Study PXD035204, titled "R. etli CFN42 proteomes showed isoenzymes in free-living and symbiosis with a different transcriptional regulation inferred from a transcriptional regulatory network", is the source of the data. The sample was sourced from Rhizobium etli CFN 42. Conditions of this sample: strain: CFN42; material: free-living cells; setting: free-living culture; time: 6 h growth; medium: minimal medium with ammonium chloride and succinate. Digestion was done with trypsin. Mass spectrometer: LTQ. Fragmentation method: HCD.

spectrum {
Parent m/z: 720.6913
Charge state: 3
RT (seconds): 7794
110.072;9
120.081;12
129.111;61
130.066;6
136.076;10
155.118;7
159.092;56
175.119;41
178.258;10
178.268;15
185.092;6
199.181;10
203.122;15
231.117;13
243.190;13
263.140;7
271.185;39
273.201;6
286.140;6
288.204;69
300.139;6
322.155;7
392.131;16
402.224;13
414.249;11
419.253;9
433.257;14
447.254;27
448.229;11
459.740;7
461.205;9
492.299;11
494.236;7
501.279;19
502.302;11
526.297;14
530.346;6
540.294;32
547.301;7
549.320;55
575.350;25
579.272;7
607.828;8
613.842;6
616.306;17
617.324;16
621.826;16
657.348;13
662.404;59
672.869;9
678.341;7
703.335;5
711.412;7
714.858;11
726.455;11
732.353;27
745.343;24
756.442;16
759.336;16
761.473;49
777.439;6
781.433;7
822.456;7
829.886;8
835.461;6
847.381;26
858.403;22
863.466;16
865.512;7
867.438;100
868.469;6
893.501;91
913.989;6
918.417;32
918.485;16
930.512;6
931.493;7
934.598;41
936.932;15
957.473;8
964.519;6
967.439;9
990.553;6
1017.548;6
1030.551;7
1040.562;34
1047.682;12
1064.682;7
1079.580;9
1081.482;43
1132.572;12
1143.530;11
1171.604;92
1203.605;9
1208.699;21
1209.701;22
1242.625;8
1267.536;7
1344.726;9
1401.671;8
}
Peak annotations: 110.072 -> Imm-H | 120.081 -> Imm-F | 136.076 -> Imm-Y | 159.092 -> Imm-W | 175.119 -> y1 | 199.181 -> a2 | 288.204 -> y2 | 447.254 -> b7²⁺ | 502.302 -> y4 | 530.346 -> b4 | 540.294 -> b8²⁺ | 617.324 -> y5 | 621.826 -> b9²⁺ | 657.348 -> b10²⁺ | 714.858 -> b11²⁺ | 732.353 -> y6 | 756.442 -> b6 | 829.886 -> b13²⁺ | 847.381 -> y7 | 865.512 -> a7 | 893.501 -> b7 | 918.417 -> y8 | 936.932 -> b15²⁺ | 967.439 -> y15²⁺ | 1079.580 -> b8 | 1081.482 -> y9
Proposed sequence: LLFRPEHWYADN(+0.98)DVDLR, confident, 99%
Modified residues: deamidation on N12; Formula: C99H142N26O29; Explained intensity: 34%; Bond coverage: 12 of 16; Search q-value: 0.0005; Protein's organism: Rhizobium etli; Precursor neutral mass: 2159.052 Da; Order not fixed by the main ion series: F3-R4, P5-E6, V14-D15